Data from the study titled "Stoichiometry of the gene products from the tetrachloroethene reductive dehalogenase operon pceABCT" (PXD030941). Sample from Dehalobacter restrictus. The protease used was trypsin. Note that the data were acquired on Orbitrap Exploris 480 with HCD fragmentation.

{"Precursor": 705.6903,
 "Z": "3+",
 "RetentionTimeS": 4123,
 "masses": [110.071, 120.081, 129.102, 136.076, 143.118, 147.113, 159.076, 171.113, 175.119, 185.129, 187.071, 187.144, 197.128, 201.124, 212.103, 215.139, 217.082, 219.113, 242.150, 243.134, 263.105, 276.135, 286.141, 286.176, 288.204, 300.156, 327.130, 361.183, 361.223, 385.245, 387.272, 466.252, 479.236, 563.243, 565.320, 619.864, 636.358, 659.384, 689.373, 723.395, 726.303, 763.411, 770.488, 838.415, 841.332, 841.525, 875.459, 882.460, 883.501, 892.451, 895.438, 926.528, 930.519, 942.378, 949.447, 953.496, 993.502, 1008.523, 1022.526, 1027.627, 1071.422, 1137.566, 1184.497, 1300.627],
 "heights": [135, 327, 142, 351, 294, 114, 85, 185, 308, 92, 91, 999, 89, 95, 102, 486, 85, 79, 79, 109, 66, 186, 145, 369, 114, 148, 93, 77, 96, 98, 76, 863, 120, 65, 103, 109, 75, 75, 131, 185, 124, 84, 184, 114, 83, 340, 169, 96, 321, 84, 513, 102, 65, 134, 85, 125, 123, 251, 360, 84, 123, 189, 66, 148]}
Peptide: TIAVLGEMYELGDSAVPGHR
How sure: 99%
Mods: none
Chemical formula: C92H147N25O30S
Error: +1.1 ppm
Bonds covered: 13 of 19
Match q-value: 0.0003
Protein match: UDP-N-acetylmuramoyl-tripeptide--D-alanyl-D-alanine ligase (murF, A0A857DLD1)
Position in protein: 365-384
Species: Dehalobacter restrictus
Residues the ladder does not order: T1-I2, L5-M8, P17-H19
Peak assignments:
m/z 110.071: Imm-H
m/z 136.076: Imm-Y
m/z 159.076: internal SA
m/z 175.119: y1
m/z 185.129: internal IA
m/z 187.071: internal GE
m/z 187.144: a2
m/z 197.128: b2-H2O
m/z 215.139: b2
m/z 243.134: internal EL
m/z 286.176: b3
m/z 300.156: internal LGE
m/z 385.245: b4
m/z 466.252: y4
m/z 565.320: y5
m/z 636.358: y6
m/z 723.395: y7
m/z 838.415: y8
m/z 895.438: y9
m/z 1008.523: y10
m/z 1137.566: y11
m/z 1300.627: y12
Likely co-fragmented peptide: GLDMTEFLQEAR, 2+, precursor 705.34. Ions: b2 171.113, b3 286.141, y6 763.411, y7 892.451, y8 993.502